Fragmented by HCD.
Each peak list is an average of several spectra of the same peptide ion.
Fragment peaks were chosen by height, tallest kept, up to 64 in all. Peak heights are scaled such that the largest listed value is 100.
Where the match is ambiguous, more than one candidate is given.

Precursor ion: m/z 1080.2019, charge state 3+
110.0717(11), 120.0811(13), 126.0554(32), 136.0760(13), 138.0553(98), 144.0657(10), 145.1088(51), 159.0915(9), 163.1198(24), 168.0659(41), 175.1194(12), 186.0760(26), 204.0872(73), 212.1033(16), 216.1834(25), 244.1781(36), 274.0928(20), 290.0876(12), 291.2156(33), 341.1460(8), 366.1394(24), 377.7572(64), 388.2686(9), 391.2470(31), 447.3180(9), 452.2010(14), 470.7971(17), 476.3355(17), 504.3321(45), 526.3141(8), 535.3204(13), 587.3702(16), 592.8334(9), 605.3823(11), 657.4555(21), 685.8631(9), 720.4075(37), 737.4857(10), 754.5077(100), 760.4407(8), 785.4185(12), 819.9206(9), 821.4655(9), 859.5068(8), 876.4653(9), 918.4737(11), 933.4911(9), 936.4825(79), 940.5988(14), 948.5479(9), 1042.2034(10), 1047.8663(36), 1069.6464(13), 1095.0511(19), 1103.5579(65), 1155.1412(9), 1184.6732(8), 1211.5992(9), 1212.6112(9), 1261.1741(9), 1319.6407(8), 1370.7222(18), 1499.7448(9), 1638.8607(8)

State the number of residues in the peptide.
It has 25 residues.

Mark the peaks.
120.0811 imm F; 145.1088 tag ion; 159.0915 imm W; 216.1834 a1; 244.1781 b1; 291.2156 y1; 377.7572 y5(2+); 391.2470 b2; 447.3180 y2; 470.7971 y6(2+); 476.3355 a3; 504.3321 b3; 526.3141 y7-18(2+); 535.3204 y7(2+); 587.3702 b4-18; 592.8334 y8(2+); 605.3823 b4; 657.4555 y4; 685.8631 y10(2+); 720.4075 b5; 737.4857 y5-17; 754.5077 y5; 785.4185 y12(2+); 821.4655 b6; 918.4737 b7-18; 936.4825 b7; 940.5988 y6; 1370.7222 y10

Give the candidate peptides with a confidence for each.
[iTRAQ4plex]-VFLTDTDPS[Phospho]ENLIAQGEDEWPPLRK[iTRAQ4plex]
P(correct): 99%
Other possibilities: none found

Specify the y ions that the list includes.
y1, y2, y4, y5, y6, y7, y8, y10 and y12.

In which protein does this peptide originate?
LLGL scribble cell polarity complex component 2 (Llgl2, Q3TJ91), residues 468 to 492.

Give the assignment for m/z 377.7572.
The annotation at m/z 377.7572 is y5(2+), which stands for the last 5 residues (PPLRK), charge 2+.